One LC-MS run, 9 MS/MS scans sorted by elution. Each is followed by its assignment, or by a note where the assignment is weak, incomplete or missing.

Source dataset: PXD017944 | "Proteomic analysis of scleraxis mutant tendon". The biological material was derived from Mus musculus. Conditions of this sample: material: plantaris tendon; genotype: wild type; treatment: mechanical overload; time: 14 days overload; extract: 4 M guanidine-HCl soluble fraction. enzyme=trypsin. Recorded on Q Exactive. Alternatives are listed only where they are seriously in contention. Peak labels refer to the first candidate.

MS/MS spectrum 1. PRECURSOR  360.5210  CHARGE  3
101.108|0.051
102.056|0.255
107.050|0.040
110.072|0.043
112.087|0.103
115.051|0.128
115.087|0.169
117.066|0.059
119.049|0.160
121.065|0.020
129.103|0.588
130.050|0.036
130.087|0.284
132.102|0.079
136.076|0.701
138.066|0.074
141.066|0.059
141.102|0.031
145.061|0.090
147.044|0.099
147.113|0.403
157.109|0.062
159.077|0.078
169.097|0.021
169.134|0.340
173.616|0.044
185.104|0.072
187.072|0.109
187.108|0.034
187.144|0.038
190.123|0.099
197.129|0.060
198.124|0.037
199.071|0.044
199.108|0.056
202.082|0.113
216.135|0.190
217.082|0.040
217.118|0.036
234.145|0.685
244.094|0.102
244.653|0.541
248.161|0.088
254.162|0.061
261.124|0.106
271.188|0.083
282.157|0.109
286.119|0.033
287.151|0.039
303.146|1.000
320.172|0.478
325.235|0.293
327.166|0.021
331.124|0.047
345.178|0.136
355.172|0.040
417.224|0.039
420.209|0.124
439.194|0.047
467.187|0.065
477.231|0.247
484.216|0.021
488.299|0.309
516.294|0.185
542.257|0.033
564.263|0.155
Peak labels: b2-NH3 at 303.146, imm(Y) at 136.076, y2 at 234.145, y1-H2O at 129.103, b2 at 320.172, y1 at 147.113, PV-CO internal at 169.134, a4 at 488.299, y1-NH3 at 130.087, imm(E) at 102.056, y5 at 477.231, y2-H2O at 216.135, b4 at 516.294, y6 at 564.263, y3-H2O at 345.178, GG internal at 115.051, y4 at 420.209, SGG internal at 202.082, GE internal at 187.072, imm(R-NH3) at 112.087, GGE internal at 244.094, SG internal at 145.061, GE-CO internal at 159.077, RP internal at 254.162, PV internal at 197.129, SG-CO internal at 117.066, imm(K) at 101.108, SGGE internal at 331.124, ES-H2O internal at 199.071, ES internal at 217.082, b3 at 417.224, y2-NH3 at 217.118, VS internal at 187.108, VS-H2O internal at 169.097
Best hit: YRPVSGGESK
Match confidence: 0.99
PTMs: none; Share of listed intensity explained: 73%; Protein: Collagen alpha-1(XII) chain (Col12a1, Q60847); Protein positions: 757-766; Protein's organism: Mus musculus; Order not shown by the fragments: Y1-R2, G7-E8

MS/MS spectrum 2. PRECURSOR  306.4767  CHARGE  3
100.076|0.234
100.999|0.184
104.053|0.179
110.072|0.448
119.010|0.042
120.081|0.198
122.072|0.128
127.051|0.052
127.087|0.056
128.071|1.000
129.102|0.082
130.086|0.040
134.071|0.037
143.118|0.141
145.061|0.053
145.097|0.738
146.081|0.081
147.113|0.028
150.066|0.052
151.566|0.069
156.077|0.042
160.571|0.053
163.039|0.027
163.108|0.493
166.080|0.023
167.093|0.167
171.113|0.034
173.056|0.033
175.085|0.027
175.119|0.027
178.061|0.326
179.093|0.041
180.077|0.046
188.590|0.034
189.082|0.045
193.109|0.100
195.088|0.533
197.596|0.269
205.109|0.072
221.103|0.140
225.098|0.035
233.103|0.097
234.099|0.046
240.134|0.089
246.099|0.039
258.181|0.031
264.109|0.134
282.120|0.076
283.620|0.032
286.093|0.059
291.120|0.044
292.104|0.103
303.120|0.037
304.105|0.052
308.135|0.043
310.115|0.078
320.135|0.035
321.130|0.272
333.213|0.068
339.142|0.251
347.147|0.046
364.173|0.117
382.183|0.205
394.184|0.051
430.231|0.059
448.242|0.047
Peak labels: b2 at 195.088, imm(H) at 110.072, b4-H2O at 321.130, b4 at 339.142, imm(M) at 104.053, a2 at 167.093, b3-H2O at 264.109, b6-H2O++ at 292.104, y1-H2O at 129.102, b3 at 282.120, y1-NH3 at 130.086, y1 at 147.113
Best hit: GHSGM[Oxidation]DGLK
Match confidence: 0.85
Alternatives: another sequence or form, probability 0.15
PTMs: oxidation on M5; Share of listed intensity explained: 27%; Protein: Collagen alpha-2(I) chain (Col1a2, Q01149); Protein positions: 187-195; Protein's organism: Mus musculus; Order not shown by the fragments: G1-H2, M5-L8

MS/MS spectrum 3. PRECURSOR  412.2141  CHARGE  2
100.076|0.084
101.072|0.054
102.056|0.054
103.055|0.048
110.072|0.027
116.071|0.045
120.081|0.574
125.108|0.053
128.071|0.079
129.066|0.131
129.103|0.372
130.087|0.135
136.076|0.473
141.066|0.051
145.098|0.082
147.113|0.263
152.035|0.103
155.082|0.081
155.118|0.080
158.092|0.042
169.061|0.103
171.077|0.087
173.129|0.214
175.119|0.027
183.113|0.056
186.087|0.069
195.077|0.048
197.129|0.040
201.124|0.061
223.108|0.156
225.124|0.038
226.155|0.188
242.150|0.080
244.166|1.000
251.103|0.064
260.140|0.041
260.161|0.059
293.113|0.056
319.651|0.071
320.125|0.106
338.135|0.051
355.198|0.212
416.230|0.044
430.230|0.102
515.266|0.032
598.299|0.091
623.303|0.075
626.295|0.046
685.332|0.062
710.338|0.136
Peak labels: y2 at 244.166, imm(Y) at 136.076, y1-H2O at 129.103, y1 at 147.113, a2 at 173.129, y3-H2O at 355.198, y2-H2O at 226.155, SY-CO internal at 223.108, y6 at 710.338, y1-NH3 at 130.087, SSY-H2O internal at 320.125, y5 at 623.303, SY internal at 251.103, b2 at 201.124, a3 at 260.161, YE internal at 293.113, b2-H2O at 183.113, imm(E) at 102.056, SSY internal at 338.135
Best hit: LSSYEPK
Match confidence: 0.95
PTMs: none; Share of listed intensity explained: 60%; Protein: Inhibitor of nuclear factor kappa-B kinase-interacting protein (Ikbip, Q9DBZ1); Protein positions: 256-262; Protein's organism: Mus musculus; Order not shown by the fragments: S3-E5

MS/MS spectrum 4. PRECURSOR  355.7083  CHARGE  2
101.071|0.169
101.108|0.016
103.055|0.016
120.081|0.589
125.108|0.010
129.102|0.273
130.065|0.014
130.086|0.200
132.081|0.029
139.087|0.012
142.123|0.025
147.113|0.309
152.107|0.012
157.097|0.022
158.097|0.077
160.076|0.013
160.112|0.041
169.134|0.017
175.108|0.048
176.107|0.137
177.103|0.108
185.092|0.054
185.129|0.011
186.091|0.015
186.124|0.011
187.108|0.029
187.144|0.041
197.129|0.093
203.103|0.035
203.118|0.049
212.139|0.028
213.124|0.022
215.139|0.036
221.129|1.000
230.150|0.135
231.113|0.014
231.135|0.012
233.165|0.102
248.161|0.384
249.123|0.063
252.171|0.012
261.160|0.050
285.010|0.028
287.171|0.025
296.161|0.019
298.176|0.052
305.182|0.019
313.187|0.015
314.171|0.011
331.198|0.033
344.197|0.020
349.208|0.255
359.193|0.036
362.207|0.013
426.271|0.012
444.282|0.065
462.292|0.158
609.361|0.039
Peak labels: none made
Best hit: no reliable match

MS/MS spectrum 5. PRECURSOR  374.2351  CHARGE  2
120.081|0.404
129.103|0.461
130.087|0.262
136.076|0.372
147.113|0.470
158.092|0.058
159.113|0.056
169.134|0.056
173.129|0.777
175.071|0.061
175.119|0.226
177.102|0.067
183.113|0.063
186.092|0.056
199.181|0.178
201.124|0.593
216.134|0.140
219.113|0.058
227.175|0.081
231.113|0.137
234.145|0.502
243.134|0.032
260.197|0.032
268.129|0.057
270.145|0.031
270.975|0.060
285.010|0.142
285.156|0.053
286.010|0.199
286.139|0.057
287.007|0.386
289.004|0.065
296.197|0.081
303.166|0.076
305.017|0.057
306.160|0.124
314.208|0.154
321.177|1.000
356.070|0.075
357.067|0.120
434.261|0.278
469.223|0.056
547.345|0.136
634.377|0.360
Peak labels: y3 at 321.177, a2 at 173.129, b2 at 201.124, y2 at 234.145, y1 at 147.113, y1-H2O at 129.103, y6 at 634.377, y4 at 434.261, y1-NH3 at 130.087, LI-CO internal at 199.181, b3 at 314.208, y2-H2O at 216.134, y5 at 547.345, LI internal at 227.175, b3-H2O at 296.197, y3-H2O at 303.166, b2-H2O at 183.113, SS internal at 175.071
Best hit: ISLISSK
Match confidence: 0.99
PTMs: none; Share of listed intensity explained: 65%; Protein: Inhibitor of nuclear factor kappa-B kinase-interacting protein (Ikbip, Q9DBZ1); Protein positions: 90-96; Protein's organism: Mus musculus; Order not shown by the fragments: none

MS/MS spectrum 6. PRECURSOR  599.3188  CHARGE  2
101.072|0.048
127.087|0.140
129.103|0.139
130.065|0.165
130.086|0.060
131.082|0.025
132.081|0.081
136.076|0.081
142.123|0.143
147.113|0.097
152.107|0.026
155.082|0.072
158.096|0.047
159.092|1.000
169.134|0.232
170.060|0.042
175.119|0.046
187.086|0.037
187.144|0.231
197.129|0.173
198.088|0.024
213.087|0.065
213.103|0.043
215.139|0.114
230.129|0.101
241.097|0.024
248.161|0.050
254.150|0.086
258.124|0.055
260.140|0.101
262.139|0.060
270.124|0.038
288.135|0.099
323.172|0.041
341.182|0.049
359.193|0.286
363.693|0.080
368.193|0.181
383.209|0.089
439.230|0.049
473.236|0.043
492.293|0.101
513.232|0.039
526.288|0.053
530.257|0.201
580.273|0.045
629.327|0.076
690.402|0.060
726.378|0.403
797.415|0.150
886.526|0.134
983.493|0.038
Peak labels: imm(W) at 159.092, y7 at 726.378, y3 at 359.193, a2 at 187.144, y5 at 530.257, PVGN internal at 368.193, b2-H2O at 197.129, y8 at 797.415, y1-H2O at 129.103, b2 at 215.139, WA-CO internal at 230.129, TW-CO internal at 260.140, TW internal at 288.135, y1 at 147.113, b3-H2O at 383.209, PVG internal at 254.150, y7++ at 363.693, y6 at 629.327, PD internal at 213.087, y1-NH3 at 130.086, y2 at 262.139, WA internal at 258.124, y3-H2O at 341.182, PVGNPD internal at 580.273, y4 at 473.236, y5-NH3 at 513.232, y9 at 983.493, TW-H2O internal at 270.124
Best hit: ITWAPVGNPDK
Match confidence: 0.99
PTMs: none; Share of listed intensity explained: 70%; Protein: Collagen alpha-1(XII) chain (Col12a1, Q60847); Protein positions: 1687-1697; Protein's organism: Mus musculus; Order not shown by the fragments: I1-T2

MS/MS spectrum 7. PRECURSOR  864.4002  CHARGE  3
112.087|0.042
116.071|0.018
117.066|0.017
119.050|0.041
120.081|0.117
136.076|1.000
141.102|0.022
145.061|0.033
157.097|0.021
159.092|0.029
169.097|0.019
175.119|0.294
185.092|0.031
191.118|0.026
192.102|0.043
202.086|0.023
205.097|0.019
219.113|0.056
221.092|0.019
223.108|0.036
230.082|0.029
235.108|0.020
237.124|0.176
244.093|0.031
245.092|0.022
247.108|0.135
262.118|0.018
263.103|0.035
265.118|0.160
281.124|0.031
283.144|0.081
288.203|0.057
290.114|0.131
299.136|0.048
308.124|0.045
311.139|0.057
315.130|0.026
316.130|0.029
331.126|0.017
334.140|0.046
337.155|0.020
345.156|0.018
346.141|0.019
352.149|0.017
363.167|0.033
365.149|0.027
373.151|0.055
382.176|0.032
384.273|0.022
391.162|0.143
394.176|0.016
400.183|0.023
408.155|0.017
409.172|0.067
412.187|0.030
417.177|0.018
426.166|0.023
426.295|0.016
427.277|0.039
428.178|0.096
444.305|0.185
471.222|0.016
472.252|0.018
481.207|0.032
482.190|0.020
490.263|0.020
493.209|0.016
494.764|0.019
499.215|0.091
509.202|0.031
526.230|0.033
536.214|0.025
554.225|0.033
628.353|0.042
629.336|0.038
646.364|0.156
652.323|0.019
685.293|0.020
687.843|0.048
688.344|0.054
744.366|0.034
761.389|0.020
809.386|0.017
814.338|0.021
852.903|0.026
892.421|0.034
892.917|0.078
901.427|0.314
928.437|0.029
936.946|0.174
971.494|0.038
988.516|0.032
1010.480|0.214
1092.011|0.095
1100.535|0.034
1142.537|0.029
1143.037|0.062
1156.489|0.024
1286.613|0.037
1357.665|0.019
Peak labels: imm(Y) at 136.076, y15++ at 901.427, y1 at 175.119, y17++ at 1010.480, y3 at 444.305, YT-CO internal at 237.124, y16++ at 936.946, YT internal at 265.118, y5 at 646.364, b4-H2O at 391.162, YT-H2O internal at 247.108, b3-H2O at 290.114, imm(F) at 120.081, PSNE internal at 428.178, y18++ at 1092.011, PSNEA internal at 499.215, YF-CO internal at 283.144, y15-NH3++ at 892.917, b4 at 409.172, y19++ 13C at 1143.037, YF internal at 311.139, FA internal at 219.113, y11++ 13C at 688.344, y11++ at 687.843, PSN internal at 299.136, SYT-H2O internal at 334.140, b3 at 308.124, y5-H2O at 628.353, imm(R-NH3) at 112.087, y3-NH3 at 427.277, y8-NH3 at 971.494, y5-NH3 at 629.336, y10-NH3 at 1286.613, y6-NH3 at 744.366, y15-H2O++ at 892.421, y9-NH3 at 1100.535, b5-H2O at 554.225, b2 at 145.061, YFA internal at 382.176, y8 at 988.516, PS internal at 185.092, NE internal at 244.093, PSN-H2O internal at 281.124, TYF internal at 412.187, y16-NH3++ at 928.437, WE internal at 316.130, y19++ at 1142.537, imm(W) at 159.092, y14++ at 852.903, NEA internal at 315.130, FA-CO internal at 191.118, AP-CO internal at 141.102, PS-CO internal at 157.097, PSNEAW internal at 685.293, y6 at 761.389, AP internal at 169.097, y8++ at 494.764, y10++ at 652.323, SDIR internal at 472.252, SNE internal at 331.126, a2 at 117.066, y13++ at 809.386, SYT internal at 352.149, TYF-H2O internal at 394.176, y3-H2O at 426.295
Best hit: GSYTYFAPSNEAWENLDSDIRR
Match confidence: 0.99
PTMs: none; Share of listed intensity explained: 85%; Protein: Periostin (Postn, Q62009); Protein positions: 132-153; Protein's organism: Mus musculus; Order not shown by the fragments: G1-S2, N10-E11, W13-E14, N15-L16, S18-D19, I20-R21

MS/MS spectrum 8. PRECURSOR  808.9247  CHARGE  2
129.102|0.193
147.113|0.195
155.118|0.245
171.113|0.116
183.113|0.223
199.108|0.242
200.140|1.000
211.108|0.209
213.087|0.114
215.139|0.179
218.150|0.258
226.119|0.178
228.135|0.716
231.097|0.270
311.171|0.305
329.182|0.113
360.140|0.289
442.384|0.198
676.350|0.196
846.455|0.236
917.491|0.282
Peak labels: a2 at 200.140, b2 at 228.135, b3-H2O at 311.171, TEE internal at 360.140, y9 at 917.491, TE internal at 231.097, y2 at 218.150, y8 at 846.455, b2-NH3 at 211.108, y6 at 676.350, y1 at 147.113, y1-H2O at 129.102, LT internal at 215.139, GL internal at 171.113, TE-H2O internal at 213.087, b3 at 329.182
Best hit: NLTEELAGLDETIAK
Match confidence: 0.99
PTMs: none; Share of listed intensity explained: 81%; Protein: Myosin-3 (Myh3, P13541); Protein positions: 978-992; Protein's organism: Mus musculus; Order not shown by the fragments: N1-L2, E4-L6, G8-L9, D10-I13

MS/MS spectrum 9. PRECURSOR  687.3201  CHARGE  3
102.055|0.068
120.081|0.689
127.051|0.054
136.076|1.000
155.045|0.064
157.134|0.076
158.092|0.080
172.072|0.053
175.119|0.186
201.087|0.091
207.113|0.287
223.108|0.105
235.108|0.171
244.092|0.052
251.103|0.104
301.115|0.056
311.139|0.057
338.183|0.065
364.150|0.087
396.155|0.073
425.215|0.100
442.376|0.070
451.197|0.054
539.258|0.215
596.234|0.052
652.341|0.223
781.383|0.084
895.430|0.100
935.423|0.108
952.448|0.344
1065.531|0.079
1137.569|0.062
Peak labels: imm(Y) at 136.076, imm(F) at 120.081, y8 at 952.448, a2 at 207.113, y5 at 652.341, y4 at 539.258, y1 at 175.119, b2 at 235.108, y8-NH3 at 935.423, YS-CO internal at 223.108, YS internal at 251.103, y7 at 895.430, y3 at 425.215, AE internal at 201.087, b3 at 364.150, y6 at 781.383, y1-NH3 at 158.092, y9 at 1065.531, imm(E) at 102.055, y2 at 338.183, YF internal at 311.139, GNE internal at 301.115, GN internal at 172.072, b5-H2O at 596.234, NE internal at 244.092
Best hit: YAEYSYFALGNELNSYR
Match confidence: 0.99
PTMs: none; Share of listed intensity explained: 91%; Protein: Angiopoietin-related protein 7 (Angptl7, Q8R1Q3); Protein positions: 223-239; Protein's organism: Mus musculus; Order not shown by the fragments: Y1-A2, Y4-A8